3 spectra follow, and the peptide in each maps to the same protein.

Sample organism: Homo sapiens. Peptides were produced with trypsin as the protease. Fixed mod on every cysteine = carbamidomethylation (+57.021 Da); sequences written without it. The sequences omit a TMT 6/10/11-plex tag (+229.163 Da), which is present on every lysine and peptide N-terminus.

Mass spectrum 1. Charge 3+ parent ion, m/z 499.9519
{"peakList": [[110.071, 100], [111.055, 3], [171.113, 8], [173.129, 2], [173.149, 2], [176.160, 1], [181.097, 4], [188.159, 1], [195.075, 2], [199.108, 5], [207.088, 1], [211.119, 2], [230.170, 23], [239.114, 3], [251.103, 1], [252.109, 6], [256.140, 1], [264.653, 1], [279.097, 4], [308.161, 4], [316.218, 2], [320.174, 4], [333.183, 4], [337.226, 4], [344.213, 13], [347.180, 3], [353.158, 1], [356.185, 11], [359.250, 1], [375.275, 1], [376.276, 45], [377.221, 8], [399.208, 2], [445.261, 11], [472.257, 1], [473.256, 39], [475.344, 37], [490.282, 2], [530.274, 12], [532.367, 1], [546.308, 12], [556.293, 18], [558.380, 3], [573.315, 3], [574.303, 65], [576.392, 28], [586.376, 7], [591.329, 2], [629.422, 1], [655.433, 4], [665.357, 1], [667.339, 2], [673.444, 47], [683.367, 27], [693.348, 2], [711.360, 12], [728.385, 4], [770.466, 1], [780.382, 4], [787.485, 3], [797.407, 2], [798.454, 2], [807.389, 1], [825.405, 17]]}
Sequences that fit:
1. NETHNPTVK 99%
What each peak is: 376.28 -> y1; 475.34 -> y2; 576.39 -> y3; 673.44 -> y4; 337.23 -> y4^2; 787.49 -> y5; 344.21 -> b1; 473.26 -> b2; 574.30 -> b3; 711.36 -> b4; 356.19 -> b4^2; 825.41 -> b5; 359.25 -> y1-NH3; 558.38 -> y3-H2O; 655.43 -> y4-H2O; 770.47 -> y5-NH3; 556.29 -> b3-H2O; 693.35 -> b4-H2O; 347.18 -> b4-H2O^2; 807.39 -> b5-H2O; 316.22 -> a1; 445.26 -> a2; 546.31 -> a3; 683.37 -> a4; 797.41 -> a5; 171.11 -> int(PT-CO); 181.10 -> int(PT-H2O); 199.11 -> int(PT); 211.12 -> int(TH-CO); 239.11 -> int(TH); 252.11 -> int(HN); 353.16 -> int(THN); 110.07 -> immonium H; 230.17 -> tag ion

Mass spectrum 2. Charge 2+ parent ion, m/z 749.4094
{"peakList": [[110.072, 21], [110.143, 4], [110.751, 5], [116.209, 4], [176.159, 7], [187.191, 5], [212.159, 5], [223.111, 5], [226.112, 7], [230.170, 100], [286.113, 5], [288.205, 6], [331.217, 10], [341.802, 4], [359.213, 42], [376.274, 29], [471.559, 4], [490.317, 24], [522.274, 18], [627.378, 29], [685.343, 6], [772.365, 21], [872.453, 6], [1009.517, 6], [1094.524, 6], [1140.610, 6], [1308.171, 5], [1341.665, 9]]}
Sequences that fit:
1. EYYSVHNK 99%
What each peak is: 376.27 -> y1; 490.32 -> y2; 627.38 -> y3; 359.21 -> b1; 522.27 -> b2; 685.34 -> b3; 772.37 -> b4; 331.22 -> a1; 110.07 -> immonium H; 230.17 -> tag ion

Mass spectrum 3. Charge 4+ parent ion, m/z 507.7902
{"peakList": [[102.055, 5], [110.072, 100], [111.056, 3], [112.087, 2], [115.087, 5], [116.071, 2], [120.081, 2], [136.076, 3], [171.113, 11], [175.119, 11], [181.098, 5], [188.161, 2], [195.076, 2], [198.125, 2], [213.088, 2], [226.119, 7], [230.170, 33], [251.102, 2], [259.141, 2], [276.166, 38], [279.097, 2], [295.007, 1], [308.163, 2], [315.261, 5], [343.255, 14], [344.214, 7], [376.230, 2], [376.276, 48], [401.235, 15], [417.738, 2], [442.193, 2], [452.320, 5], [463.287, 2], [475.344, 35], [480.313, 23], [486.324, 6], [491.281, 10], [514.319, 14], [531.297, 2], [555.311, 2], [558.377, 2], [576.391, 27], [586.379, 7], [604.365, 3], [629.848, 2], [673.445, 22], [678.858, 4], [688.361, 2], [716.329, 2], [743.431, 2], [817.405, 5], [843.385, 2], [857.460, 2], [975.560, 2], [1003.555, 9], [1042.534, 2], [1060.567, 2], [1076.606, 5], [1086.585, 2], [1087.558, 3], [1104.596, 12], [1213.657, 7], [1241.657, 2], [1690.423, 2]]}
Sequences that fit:
1. NFIRNETHNPTVK 99%
What each peak is: 376.28 -> y1; 475.34 -> y2; 576.39 -> y3; 673.45 -> y4; 344.21 -> b1; 491.28 -> b2; 604.37 -> b3; 1003.56 -> b6; 1104.60 -> b7; 1241.66 -> b8; 558.38 -> y3-H2O; 1086.59 -> b7-H2O; 463.29 -> a2; 975.56 -> a6; 1076.61 -> a7; 1213.66 -> a8; 102.06 -> immonium E; 110.07 -> immonium H; 112.09 -> immonium R-NH3; 120.08 -> immonium F; 230.17 -> tag ion

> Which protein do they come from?
Hepatocyte growth factor receptor (MET, P08581).

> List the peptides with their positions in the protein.
NFIRNETHNPTVK (1167-1179), NETHNPTVK (1171-1179), EYYSVHNK (1233-1240).

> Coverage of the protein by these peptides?
The peptides include 21 of the 1390 residues of the protein (2%).